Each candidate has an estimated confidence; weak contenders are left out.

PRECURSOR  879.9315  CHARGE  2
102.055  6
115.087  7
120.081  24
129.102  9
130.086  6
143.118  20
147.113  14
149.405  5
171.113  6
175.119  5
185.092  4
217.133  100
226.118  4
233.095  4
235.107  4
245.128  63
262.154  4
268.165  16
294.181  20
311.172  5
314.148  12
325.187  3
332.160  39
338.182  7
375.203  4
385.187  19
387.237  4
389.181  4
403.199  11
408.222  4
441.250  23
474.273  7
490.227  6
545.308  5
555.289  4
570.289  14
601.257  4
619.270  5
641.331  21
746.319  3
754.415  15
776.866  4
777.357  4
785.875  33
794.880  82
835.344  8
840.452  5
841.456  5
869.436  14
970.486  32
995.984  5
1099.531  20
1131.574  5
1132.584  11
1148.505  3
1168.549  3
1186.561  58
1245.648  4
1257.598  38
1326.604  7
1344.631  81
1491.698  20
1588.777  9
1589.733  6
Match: GLPFSASETDIAEFFK (99%)
Formula: C82H119N17O26
Mass error: -1.6 ppm
Ion assignments:
* 147.11 = y1
* 294.18 = y2
* 441.25 = y3
* 570.29 = y4
* 641.33 = y5
* 754.42 = y6
* 869.44 = y7
* 970.49 = y8
* 1099.53 = y9
* 1186.56 = y10
* 1257.60 = y11
* 1344.63 = y12
* 1491.70 = y13
* 794.88 = y14++
* 171.11 = b2
* 268.17 = b3
* 129.10 = y1-H2O
* 130.09 = y1-NH3
* 1168.55 = y10-H2O
* 785.88 = y14-H2O++
* 555.29 = b6-H2O
* 143.12 = a2
* 217.13 = internal-PF-CO
* 235.11 = internal-FS
* 245.13 = internal-PF
* 314.15 = internal-PFS-H2O
* 332.16 = internal-PFS
* 403.20 = internal-PFSA
* 490.23 = internal-PFSAS
* 619.27 = internal-PFSASE
* 102.06 = E immonium
* 120.08 = F immonium

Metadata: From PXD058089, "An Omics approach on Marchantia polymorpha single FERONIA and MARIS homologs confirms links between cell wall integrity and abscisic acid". The sample was obtained from Marchantia polymorpha. Experimental condition: run type: fraction series; material: thallus with rhizoids; pooled conditions: Tak-1, Tak-2, Mpfer-1, Mpmri-1; extract: strong cation exchange fractionation; fraction: SCX fraction 8. Digestion of the proteins employed trypsin. Spectra were recorded on Q Exactive Plus using HCD fragmentation.